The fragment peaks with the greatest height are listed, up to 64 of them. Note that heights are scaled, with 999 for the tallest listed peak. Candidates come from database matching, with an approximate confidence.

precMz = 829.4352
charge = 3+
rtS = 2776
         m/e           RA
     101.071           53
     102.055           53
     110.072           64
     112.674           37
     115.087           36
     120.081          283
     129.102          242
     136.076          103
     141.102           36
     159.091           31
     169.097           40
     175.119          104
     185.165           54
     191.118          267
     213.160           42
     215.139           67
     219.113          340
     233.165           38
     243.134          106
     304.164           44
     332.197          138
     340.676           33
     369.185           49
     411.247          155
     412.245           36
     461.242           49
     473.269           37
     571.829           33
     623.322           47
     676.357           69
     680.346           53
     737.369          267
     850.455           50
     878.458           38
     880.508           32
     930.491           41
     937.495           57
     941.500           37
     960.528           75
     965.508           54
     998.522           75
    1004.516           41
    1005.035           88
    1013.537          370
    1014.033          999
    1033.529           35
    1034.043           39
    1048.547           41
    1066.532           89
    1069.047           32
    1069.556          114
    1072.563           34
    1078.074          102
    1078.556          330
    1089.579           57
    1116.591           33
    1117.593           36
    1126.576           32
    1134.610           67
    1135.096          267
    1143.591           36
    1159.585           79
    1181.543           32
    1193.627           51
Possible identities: {"AFIEPAFRLFLDESLGGPDHVR": "99%"}
Elemental formula: C115H172N30O32
Theoretical neutral mass: 2485.2754 Da
Error: +3.4 ppm
Backbone bonds with an ion: 12 of 21
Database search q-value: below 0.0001
Protein match: Transcriptional regulator, TetR family (Amuc_0377, B2UNA4)
Protein's organism: Akkermansia muciniphila
Precursor neutral mass: 2485.284 Da
Order not fixed by the main ion series: A1-F2, P5-L11, P18-D19, H20-V21
Peak annotations:
immonium E 102.055
immonium H 110.072
immonium F 120.081
internal-PA-CO 141.102
internal-PA 169.097
y1 175.119
a2 191.118
internal-IE-CO 215.139
b2 219.113
internal-IE 243.134
b3 332.197
y6^2 340.676
y7^2 369.185
y3 411.247
b4 461.242
y5 623.322
y6 680.346
y7 737.369
y8 850.455
y9 937.495
y18-H2O^2 1004.516
y18-NH3^2 1005.035
y18^2 1013.537
y10 1066.532
y19-H2O^2 1069.047
y19-NH3^2 1069.556
y20^2 1134.610
y11 1181.543

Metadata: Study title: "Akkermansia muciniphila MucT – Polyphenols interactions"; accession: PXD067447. Source organism: Akkermansia muciniphila ATCC BAA-835. Experimental condition: strain: MucT (ATCC BAA-835); material: cells; medium: basal medium; treatment: vehicle control; time: 21 h. Proteins were cut into peptides with trypsin. Run on Orbitrap Exploris 480, fragmented with HCD.